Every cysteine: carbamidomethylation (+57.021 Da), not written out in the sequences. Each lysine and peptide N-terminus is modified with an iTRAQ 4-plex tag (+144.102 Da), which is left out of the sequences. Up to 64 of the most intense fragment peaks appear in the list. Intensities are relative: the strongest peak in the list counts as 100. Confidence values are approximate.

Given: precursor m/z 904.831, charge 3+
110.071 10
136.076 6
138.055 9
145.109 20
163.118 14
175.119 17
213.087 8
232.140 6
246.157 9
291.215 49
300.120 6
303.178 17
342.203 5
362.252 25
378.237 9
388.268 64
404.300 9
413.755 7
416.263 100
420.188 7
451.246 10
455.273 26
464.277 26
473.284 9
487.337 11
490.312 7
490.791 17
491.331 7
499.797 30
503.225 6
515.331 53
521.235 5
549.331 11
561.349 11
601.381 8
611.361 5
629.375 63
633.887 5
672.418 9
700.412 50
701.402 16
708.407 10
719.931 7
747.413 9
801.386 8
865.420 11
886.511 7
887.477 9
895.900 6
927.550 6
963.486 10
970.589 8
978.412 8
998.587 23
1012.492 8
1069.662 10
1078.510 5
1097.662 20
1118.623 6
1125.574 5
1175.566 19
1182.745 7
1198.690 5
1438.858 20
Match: RLVGQGATAVLLDVPDSEGEAQAK
Assignment confidence: 0.99
Modified residues: only the fixed ones
Monoisotopic mass: 2711.4697 Da
Intensity explained: 39%
Bond coverage: 14 of 23
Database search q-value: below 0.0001
Protein match: 3-hydroxyacyl-CoA dehydrogenase type-2 (Hsd17b10, A2AFQ2)
Protein's organism: Mus musculus
Order taken from the database: R1-G6, L11-D13, S17-E18, G19-E20
Peak annotations: 291.215 y1, 499.797 b9++, 464.277 b8++, 455.273 b8-H2O++, 362.252 y2, 998.587 b9, 1438.858 b13, 145.109 tag ion, 1097.662 b10, 1175.566 y10, 490.791 b9-H2O++, 561.349 y4, 549.331 b10++, 963.486 y8, 1069.662 a10, 747.413 y6, 473.284 y3-NH3, 378.237 b6++, 970.589 a9, 719.931 b13++, 413.755 b7++, 490.312 y3, 927.550 b8, 300.120 int(PDS), 1078.510 y9, 342.203 int(LLD)

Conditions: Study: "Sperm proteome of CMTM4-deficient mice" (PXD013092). Sampled organism(s): Mus musculus. Sample conditions: material: sperm; itraq mix: Cmtm4 knockout and wild type. For digestion, trypsin was used. Instrument: Q Exactive.